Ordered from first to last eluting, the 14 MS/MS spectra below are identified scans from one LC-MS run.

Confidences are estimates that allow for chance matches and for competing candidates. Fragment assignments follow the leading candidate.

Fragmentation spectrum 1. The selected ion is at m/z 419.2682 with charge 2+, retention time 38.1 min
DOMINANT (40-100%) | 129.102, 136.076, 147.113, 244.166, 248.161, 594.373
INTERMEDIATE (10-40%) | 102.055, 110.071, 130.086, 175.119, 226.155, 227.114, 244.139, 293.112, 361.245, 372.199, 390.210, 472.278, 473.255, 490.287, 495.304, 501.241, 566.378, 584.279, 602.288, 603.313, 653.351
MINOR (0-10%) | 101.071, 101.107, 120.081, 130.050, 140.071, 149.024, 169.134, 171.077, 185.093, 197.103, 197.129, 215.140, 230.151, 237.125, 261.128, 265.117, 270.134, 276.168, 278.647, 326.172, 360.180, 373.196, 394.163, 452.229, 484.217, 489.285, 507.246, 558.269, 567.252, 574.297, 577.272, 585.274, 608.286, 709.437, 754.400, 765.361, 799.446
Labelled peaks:
147.113  y1
244.166  y2
495.304  b5
594.373  b6
129.102  y1-H2O
130.086  y1-NH3
226.155  y2-H2O
197.103  b2-NH3
566.378  a6
101.107  immonium K
Putative IDs:
  GRPLAVPK (prob. 90%)
Observed mass: 836.522 Da

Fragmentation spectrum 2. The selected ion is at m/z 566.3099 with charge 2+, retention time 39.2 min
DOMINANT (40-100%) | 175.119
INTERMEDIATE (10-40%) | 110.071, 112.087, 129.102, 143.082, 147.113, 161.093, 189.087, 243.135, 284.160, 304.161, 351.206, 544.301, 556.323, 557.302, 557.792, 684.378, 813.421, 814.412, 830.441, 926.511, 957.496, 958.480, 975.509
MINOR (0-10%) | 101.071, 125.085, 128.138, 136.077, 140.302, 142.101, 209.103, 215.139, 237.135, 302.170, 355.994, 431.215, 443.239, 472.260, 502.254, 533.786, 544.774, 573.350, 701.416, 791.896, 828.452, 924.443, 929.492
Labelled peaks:
175.119  y1
304.161  y2
573.350  y4
701.416  y5
351.206  y5²⁺
830.441  y6
189.087  b2
302.170  b3
431.215  b4
828.452  b7
957.496  b8
443.239  y3-NH3
556.323  y4-NH3
684.378  y5-NH3
813.421  y6-NH3
926.511  y7-NH3
284.160  b3-H2O
161.093  a2
557.302  parent-H2O²⁺
557.792  parent-NH3²⁺
215.139  internal-TI
243.135  internal-IE
101.071  immonium Q
112.087  immonium R-NH3
Putative IDs:
  STIEQIRER (prob. 99%)
Observed mass: 1130.605 Da

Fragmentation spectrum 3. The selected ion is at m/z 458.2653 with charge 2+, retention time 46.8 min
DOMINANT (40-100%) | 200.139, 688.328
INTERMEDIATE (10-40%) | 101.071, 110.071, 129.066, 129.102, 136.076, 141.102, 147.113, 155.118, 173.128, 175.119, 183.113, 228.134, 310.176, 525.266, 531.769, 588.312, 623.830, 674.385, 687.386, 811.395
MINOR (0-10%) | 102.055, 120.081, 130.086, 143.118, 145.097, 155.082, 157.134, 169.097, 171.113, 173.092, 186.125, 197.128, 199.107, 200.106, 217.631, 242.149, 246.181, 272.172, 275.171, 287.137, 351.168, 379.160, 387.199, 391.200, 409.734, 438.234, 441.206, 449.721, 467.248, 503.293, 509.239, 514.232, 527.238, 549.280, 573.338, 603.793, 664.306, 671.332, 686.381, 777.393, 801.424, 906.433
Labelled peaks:
147.113  y1
275.171  y2
573.338  y5
674.385  y6
129.066  b2
242.149  b3
129.102  y1-H2O
130.086  y1-NH3
101.071  a2
Putative IDs:
  AGITANLQK (prob. 90%)
Observed mass: 914.516 Da
Another precursor seems to contribute: NLYSGAYK, 2+, precursor 458.23. Ions: b2 228.134, y2 310.176, b3 391.200, y4 438.234, y5 525.266, y6 688.328

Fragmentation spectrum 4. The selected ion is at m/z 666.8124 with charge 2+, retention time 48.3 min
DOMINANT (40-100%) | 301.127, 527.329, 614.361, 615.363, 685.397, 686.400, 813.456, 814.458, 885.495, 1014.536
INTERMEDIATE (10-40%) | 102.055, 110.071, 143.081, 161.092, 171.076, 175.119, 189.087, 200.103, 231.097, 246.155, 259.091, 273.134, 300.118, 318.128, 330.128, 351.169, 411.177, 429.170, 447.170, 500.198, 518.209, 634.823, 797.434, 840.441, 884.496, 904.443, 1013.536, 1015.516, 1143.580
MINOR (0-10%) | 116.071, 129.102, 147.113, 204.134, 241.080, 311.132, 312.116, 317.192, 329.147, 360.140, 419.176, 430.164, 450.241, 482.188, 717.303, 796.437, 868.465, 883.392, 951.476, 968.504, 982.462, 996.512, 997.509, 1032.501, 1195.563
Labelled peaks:
147.113  y1
204.134  y2
351.169  y3
450.241  y4
904.443  y8
1032.501  y9
1195.563  y10
301.127  b2
883.392  b7
982.462  b8
129.102  y1-H2O
840.441  y8-CH4SO
968.504  y9-CH4SO
411.177  b3-H2O
273.134  a2
102.055  immonium E
110.071  immonium H
Putative IDs:
  HYQPDEIVM(+15.99)GK (prob. 90%)
Observed mass: 1331.610 Da
Another precursor seems to contribute: STEEAQASPLAAR, 2+, precursor 665.83. Ions: y1 175.119, b2 189.087, y2 246.155, y3 317.192, b3 318.128, b4 447.170, b5 518.209, y5 527.329, y6 614.361, y7 685.397, b7 717.303, y8 813.456, y9 884.496, y10 1013.536

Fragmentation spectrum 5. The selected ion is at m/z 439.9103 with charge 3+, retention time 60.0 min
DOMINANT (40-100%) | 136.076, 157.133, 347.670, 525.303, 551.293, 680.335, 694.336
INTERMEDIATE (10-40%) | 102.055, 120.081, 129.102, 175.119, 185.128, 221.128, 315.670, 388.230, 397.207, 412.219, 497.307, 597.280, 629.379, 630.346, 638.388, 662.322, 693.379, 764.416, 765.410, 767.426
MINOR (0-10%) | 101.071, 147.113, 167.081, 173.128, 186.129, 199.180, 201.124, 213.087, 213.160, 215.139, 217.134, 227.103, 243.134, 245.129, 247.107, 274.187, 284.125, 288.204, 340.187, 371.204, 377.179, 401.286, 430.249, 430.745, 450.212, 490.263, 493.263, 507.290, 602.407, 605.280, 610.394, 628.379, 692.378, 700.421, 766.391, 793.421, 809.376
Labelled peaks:
175.119  y1
274.187  y2
388.230  y3
551.293  y4
680.335  y5
793.421  y6
412.219  b4
525.303  b5
638.388  b6
767.426  b7
371.204  y3-NH3
662.322  y5-H2O
507.290  b5-H2O
497.307  a5
610.394  a6
215.139  internal-EL-CO
227.103  internal-PE
243.134  internal-EL
284.125  internal-GPE
340.187  internal-PEL
377.179  internal-YNV
397.207  internal-GPEL
102.055  immonium E
136.076  immonium Y
Putative IDs:
  KGPELIEYNVR (prob. 99%)
Observed mass: 1316.709 Da

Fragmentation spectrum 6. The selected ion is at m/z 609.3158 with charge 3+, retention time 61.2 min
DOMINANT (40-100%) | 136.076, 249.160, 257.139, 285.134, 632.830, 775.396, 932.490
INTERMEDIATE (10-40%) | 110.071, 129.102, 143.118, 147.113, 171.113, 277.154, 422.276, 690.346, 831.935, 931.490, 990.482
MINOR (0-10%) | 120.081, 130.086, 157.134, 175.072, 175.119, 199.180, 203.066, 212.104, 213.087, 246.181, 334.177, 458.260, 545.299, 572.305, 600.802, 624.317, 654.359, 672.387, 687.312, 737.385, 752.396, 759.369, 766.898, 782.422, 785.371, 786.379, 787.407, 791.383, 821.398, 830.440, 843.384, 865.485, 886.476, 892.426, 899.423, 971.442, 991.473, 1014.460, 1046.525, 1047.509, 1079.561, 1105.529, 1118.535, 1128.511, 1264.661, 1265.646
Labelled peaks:
147.113  y1
422.276  y3
737.385  y6
865.485  y7
1264.661  y11
632.830  y11²⁺
690.346  y12²⁺
775.396  y14²⁺
831.935  y15²⁺
277.154  b2
334.177  b3
129.102  y1-H2O
130.086  y1-NH3
624.317  y11-NH3²⁺
843.384  b8-NH3
249.160  a2
143.118  internal-LG-CO
171.113  internal-LG
212.104  internal-PN
213.087  internal-DP
120.081  immonium F
136.076  immonium Y
Putative IDs:
  YLGLDPNSTKAEDFKK (prob. 99%)
Observed mass: 1824.926 Da

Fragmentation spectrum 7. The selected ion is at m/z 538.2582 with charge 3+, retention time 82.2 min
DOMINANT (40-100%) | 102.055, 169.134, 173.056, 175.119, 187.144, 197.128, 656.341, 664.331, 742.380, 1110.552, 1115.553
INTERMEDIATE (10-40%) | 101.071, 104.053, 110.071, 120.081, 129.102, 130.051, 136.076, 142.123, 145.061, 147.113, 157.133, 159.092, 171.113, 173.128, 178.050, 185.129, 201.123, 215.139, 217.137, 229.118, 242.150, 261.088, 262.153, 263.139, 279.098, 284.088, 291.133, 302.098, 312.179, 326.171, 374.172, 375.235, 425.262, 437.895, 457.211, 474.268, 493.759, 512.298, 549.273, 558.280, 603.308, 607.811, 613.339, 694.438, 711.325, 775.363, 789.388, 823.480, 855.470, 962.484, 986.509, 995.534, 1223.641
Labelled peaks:
175.119  y1
262.153  y2
375.235  y3
512.298  y4
613.339  y5
742.380  y6
855.470  y7
986.509  y8
493.759  y8²⁺
1115.553  y9
558.280  y9²⁺
607.811  y10²⁺
656.341  y11²⁺
437.895  y11³⁺
173.056  b2
302.098  b3
549.273  y9-H2O²⁺
284.088  b3-H2O
145.061  a2
326.171  internal-EPV
374.172  internal-EMI
457.211  internal-PVEM
102.055  immonium E
104.053  immonium M
110.071  immonium H
Putative IDs:
  DGEPVEMIETHISR (prob. 99%)
Observed mass: 1611.753 Da

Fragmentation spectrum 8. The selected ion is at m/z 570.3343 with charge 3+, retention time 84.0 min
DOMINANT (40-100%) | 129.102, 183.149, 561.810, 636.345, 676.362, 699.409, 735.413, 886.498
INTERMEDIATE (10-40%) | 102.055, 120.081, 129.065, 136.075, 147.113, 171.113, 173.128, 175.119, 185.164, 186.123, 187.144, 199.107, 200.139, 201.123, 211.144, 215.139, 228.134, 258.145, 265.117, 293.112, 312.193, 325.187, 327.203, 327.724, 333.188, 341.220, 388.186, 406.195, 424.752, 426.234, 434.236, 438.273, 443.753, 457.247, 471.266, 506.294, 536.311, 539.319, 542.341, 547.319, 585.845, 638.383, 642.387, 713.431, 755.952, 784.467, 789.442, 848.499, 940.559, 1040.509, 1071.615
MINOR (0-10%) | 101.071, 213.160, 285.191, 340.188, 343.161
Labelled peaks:
175.119  y1
333.188  y3
434.236  y4
547.319  y5
676.362  y6
789.442  y7
886.498  y8
443.753  y8²⁺
1071.615  y10
536.311  y10²⁺
585.845  y11²⁺
642.387  y12²⁺
699.409  y13²⁺
755.952  y14²⁺
199.107  b2
312.193  b3
426.234  b4
539.319  b5
638.383  b6
171.113  a2
285.191  internal-VGK
325.187  internal-PIN
327.203  internal-NLV
340.188  internal-PIE
341.220  internal-INL
438.273  internal-PINL
102.055  immonium E
Putative IDs:
  TPINLVGKPIEITTGR (prob. 99%)
Observed mass: 1707.981 Da

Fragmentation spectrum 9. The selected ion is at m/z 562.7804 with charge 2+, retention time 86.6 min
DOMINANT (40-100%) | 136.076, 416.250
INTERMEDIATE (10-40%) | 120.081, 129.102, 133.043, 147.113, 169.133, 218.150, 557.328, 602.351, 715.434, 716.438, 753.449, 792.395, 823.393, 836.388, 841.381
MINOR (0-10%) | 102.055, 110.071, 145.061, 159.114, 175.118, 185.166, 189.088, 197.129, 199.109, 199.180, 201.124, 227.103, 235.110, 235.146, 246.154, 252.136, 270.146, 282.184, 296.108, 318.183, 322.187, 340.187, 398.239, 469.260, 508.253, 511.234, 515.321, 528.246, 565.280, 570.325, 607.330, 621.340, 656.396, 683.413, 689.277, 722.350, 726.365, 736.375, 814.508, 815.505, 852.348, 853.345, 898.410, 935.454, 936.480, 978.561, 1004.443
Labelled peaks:
175.118  y1
322.187  y2
508.253  y4
621.340  y5
736.375  y6
823.393  y7
936.480  y8
189.088  b2
120.081  immonium F
Putative IDs:
  STISDLADFR (prob. 90%)
Observed mass: 1123.546 Da
Another precursor seems to contribute: SGNSTVC(+57.02)YVLSVPTAK, 3+, precursor 561.62. Ions: b2 145.061, y1 147.113, y2 218.150, y4 416.250, y5 515.321, y6 602.351, y7 715.434, y8 814.508

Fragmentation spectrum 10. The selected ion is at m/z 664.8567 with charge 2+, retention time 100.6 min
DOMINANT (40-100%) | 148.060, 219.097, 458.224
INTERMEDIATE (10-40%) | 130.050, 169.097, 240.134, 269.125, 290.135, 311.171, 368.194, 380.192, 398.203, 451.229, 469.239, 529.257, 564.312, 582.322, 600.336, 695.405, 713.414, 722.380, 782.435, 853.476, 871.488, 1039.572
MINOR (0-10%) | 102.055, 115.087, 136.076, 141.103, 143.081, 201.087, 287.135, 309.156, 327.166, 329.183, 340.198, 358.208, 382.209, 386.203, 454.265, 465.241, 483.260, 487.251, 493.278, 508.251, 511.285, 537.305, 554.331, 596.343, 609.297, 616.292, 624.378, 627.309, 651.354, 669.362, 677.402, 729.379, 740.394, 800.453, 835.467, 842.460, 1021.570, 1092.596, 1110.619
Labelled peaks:
148.060  y1
219.097  y2
290.135  y3
458.224  y5
529.257  y6
616.292  y7
729.379  y8
842.460  y9
287.135  b4
386.203  b5
487.251  b6
600.336  b7
713.414  b8
800.453  b9
871.488  b10
1039.572  b12
1110.619  b13
130.050  y1-H2O
201.087  y2-H2O
269.125  b4-H2O
368.194  b5-H2O
469.239  b6-H2O
582.322  b7-H2O
695.405  b8-H2O
782.435  b9-H2O
853.476  b10-H2O
1021.570  b12-H2O
1092.596  b13-H2O
358.208  a5
115.087  internal-AA-CO
141.103  internal-AP-CO
143.081  internal-AA
169.097  internal-AP
240.134  internal-APA
311.171  internal-APAA
327.166  internal-SAPA
102.055  immonium E
Putative IDs:
  AGGTVTLLSAPAAAE (prob. 99%)
Observed mass: 1327.699 Da

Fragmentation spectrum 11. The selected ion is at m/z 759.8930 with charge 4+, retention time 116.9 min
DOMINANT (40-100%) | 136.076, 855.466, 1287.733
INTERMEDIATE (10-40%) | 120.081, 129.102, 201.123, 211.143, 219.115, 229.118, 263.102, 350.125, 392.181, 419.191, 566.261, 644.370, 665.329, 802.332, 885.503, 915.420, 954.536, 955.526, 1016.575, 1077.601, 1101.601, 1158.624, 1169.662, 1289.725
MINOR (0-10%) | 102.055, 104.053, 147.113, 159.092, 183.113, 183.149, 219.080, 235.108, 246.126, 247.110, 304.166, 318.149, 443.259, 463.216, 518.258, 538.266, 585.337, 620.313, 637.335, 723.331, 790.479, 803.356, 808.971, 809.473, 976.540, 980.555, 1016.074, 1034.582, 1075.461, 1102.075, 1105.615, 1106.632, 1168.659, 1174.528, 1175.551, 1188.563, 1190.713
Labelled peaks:
147.113  y1
790.479  y7
976.540  y9
1077.601  y10
1287.733  y12
644.370  y12²⁺
229.118  b2
392.181  b3
463.216  b4
129.102  y1-H2O
915.420  b16-NH3²⁺
201.123  a2
102.055  immonium E
104.053  immonium M
136.076  immonium Y
Putative IDs:
  LDYAVC(+57.02)LPDKC(+57.02)TAEIPLTDAMIASLKK (prob. 90%)
Observed mass: 3035.543 Da

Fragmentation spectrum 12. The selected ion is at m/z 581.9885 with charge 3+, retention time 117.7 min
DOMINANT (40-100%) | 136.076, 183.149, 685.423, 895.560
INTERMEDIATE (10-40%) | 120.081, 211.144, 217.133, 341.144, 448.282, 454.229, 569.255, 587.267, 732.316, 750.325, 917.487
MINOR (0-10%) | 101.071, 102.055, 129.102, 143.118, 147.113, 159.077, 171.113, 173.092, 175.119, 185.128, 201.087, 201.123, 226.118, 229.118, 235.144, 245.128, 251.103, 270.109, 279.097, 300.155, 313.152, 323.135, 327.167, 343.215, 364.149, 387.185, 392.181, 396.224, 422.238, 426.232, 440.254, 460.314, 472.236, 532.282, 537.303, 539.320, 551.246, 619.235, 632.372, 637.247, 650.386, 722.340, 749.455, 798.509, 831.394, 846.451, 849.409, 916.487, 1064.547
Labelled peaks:
147.113  y1
460.314  y4
685.423  y6
343.215  y6²⁺
798.509  y7
895.560  y8
448.282  y8²⁺
201.087  b2
472.236  b5
587.267  b6
750.325  b7
849.409  b8
129.102  y1-H2O
270.109  b3-H2O
341.144  b4-H2O
454.229  b5-H2O
569.255  b6-H2O
732.316  b7-H2O
831.394  b8-H2O
102.055  a1
173.092  a2
722.340  a7
159.077  internal-AS
183.149  internal-PL-CO
185.128  internal-AL
201.123  internal-LD-CO
211.144  internal-PL
226.118  internal-PQ
229.118  internal-LD
251.103  internal-DY-CO
279.097  internal-DY
300.155  internal-ALD
327.167  internal-PQT
387.185  internal-SALD
392.181  internal-LDY
537.303  internal-PLPQT
539.320  internal-PQTLV
650.386  internal-PLPQTL
101.071  immonium Q
136.076  immonium Y
Putative IDs:
  EASALDYVPLPQTLVK (prob. 99%)
Observed mass: 1742.944 Da

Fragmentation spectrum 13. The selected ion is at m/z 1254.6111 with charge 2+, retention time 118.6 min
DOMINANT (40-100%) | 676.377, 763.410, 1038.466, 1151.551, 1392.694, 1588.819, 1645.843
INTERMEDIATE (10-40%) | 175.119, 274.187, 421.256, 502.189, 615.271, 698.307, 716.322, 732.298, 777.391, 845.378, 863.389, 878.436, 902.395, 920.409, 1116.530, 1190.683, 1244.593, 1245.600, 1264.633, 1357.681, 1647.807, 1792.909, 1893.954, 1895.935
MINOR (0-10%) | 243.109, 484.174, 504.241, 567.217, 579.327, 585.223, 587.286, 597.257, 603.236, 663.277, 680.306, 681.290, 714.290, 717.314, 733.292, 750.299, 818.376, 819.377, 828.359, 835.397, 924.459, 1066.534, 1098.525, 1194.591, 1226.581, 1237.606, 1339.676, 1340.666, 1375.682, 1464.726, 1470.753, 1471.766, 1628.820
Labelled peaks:
175.119  y1
274.187  y2
421.256  y3
579.327  y5
676.377  y6
763.410  y7
878.436  y8
1038.466  y9
1151.551  y10
1264.633  y11
1392.694  y12
1588.819  y14
1645.843  y15
1792.909  y16
1893.954  y17
615.271  b7
716.322  b8
863.389  b9
920.409  b10
1116.530  b12
1244.593  b13
1357.681  b14
1470.753  b15
1628.820  y15-NH3
597.257  b7-H2O
698.307  b8-H2O
845.378  b9-H2O
902.395  b10-H2O
1098.525  b12-H2O
1226.581  b13-H2O
1339.676  b14-H2O
835.397  a9
1245.600  parent-H2O²⁺
243.109  internal-GGQ
1471.766  b15 iso1
Putative IDs:
  ISGDGGQTFGPVQILC(+57.02)DSPGTFVR (prob. 99%)
Observed mass: 2507.208 Da

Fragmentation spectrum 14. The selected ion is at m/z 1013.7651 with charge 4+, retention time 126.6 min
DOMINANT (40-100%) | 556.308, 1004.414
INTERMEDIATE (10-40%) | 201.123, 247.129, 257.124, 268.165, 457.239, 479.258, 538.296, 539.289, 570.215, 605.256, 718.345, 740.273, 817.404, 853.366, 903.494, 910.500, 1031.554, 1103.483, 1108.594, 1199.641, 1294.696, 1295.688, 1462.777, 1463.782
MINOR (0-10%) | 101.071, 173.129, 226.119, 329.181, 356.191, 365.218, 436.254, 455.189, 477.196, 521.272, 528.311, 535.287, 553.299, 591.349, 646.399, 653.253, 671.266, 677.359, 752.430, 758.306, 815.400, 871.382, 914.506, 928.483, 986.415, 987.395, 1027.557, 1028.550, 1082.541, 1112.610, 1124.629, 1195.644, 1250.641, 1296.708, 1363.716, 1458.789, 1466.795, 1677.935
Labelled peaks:
247.129  y2
1004.414  y10
1103.483  y11
201.123  b2
329.181  b3
457.239  b4
556.308  b5
752.430  b7
910.500  b9
1108.594  b11
1458.789  b15
986.415  y10-H2O
987.395  y10-NH3
538.296  b5-H2O
173.129  a2
528.311  a5
226.119  internal-QP
257.124  internal-QQ
268.165  internal-APV
356.191  internal-VQQ
365.218  internal-PAPV
436.254  internal-PAPVA
455.189  internal-PQGGD
477.196  internal-PSYE
479.258  internal-PPGVQ
553.299  internal-PVGTPT
570.215  internal-PQGGDD
605.256  internal-PSYEQ
101.071  immonium Q
Putative IDs:
  TVQQVPVGTPTPPGVQPAPVAPLPSYEQLVPQGGDDTSLD (prob. 90%)
Observed mass: 4051.031 Da

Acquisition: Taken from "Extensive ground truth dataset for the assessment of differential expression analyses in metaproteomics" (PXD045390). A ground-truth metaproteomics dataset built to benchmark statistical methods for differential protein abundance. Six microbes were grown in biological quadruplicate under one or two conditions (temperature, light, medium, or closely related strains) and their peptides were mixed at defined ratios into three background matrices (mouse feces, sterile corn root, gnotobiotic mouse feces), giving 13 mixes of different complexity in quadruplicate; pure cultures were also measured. The digest was prepared with trypsin. Fragmentation by HCD; spectra measured on Orbitrap Exploris 480.